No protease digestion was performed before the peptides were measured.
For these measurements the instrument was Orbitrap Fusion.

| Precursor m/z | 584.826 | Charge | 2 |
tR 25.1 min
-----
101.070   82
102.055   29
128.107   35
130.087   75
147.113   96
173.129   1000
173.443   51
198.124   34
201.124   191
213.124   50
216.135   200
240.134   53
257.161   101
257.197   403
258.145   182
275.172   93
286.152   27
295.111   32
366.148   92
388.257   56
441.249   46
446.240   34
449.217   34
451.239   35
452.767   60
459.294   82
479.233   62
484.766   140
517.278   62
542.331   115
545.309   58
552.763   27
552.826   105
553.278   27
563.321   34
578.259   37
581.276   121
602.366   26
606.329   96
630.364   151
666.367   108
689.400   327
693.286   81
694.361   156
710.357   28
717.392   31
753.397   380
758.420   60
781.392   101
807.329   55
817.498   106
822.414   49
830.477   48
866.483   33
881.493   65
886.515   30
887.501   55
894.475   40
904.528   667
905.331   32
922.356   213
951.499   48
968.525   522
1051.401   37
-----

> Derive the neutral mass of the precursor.
M = (m/z − 1.00728) × 2 = 1167.637 Da.

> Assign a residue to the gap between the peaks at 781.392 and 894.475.
The gap equals 113.083 and corresponds to leucine or isoleucine (L/I), which has a residue mass of 113.084.

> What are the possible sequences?
  TVSKFM[Oxidation]AIQK: 0.99

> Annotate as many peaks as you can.
y1 147.113 | y2 275.172 | y3 388.257 | y4 459.294 | y5 606.329 | y6 753.397 | y7 881.493 | y7 2+ 441.249 | y8 968.525 | y8 2+ 484.766 | b2 201.124 | b5 563.321 | b6 710.357 | b7 781.392 | b8 894.475 | y1-NH3 130.087 | y2-H2O 257.161 | y2-NH3 258.145 | y5-CH4SO 542.331 | y6-CH4SO 689.400 | y7-CH4SO 817.498 | y8-CH4SO 904.528 | y8-NH3 951.499 | y8-CH4SO 2+ 452.767 | b5-H2O 545.309 | b7-CH4SO 717.392 | b8-CH4SO 830.477 | a2 173.129 | a8 866.483 | p-CH4SO 2+ 552.826 | int SK-H2O 198.124 | int SK 216.135 | int FM[Oxidation] 295.111 | int FM[Oxidation]A 366.148 | int FM[Oxidation]AI 479.233 | imm. Q 101.070

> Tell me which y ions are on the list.
y1, y2, y3, y4, y5, y6, y7 and y8.

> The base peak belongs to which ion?
The signal at m/z 173.129 corresponds to a2, namely the first 2 residues (TV), charge 1+, minus CO.

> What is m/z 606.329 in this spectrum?
It is y5 at m/z 606.329: the last 5 residues (MAIQK), charge 1+.

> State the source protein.
Queuine tRNA-ribosyltransferase accessory subunit 2 (QTRT2, Q9H974), residues 125 to 134.